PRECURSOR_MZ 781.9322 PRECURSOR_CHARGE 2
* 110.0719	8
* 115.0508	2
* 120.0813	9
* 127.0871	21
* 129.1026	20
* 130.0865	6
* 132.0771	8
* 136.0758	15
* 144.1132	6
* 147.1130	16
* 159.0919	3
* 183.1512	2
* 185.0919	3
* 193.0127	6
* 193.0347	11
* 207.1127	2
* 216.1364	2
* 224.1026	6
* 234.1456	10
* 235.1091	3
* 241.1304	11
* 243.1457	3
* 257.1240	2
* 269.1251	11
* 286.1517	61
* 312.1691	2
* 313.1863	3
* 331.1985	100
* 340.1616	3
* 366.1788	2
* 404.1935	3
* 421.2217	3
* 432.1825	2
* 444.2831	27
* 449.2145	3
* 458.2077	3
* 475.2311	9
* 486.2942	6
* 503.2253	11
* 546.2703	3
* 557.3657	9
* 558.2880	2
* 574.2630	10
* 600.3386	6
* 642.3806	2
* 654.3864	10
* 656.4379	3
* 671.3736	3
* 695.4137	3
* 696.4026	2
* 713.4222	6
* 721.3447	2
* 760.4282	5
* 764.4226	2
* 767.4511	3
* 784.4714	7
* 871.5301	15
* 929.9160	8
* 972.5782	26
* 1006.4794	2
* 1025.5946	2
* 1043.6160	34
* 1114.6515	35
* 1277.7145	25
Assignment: (+43.01)-GGKYAATSQVLLPSK [probable]
Calculated mass: 1561.8464 Da | Precursor error: +2.2 ppm | Matched intensity: 70% | Bond coverage: 11 of 14 | Measured neutral mass: 1561.850 Da
Peak assignments:
ion	m/z
y1-H2O	129.1026
y1-NH3	130.0865
Imm-Y	136.0758
y1	147.1130
int(PS)	185.0919
int(YA-CO)	207.1127
y2-H2O	216.1364
y2	234.1456
int(YA)	235.1091
b3-NH3	269.1251
b3	286.1517
y3-H2O	313.1863
y3	331.1985
a4	421.2217
b4-NH3	432.1825
y4	444.2831
b4	449.2145
b5-NH3	503.2253
y5	557.3657
b6-NH3	574.2630
y6	656.4379
y8	871.5301
y9	972.5782
y10-H2O	1025.5946
y10	1043.6160
y11	1114.6515
y12	1277.7145

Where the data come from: Species sampled: Homo sapiens. The digestion used trypsin. Fragmentation type: HCD.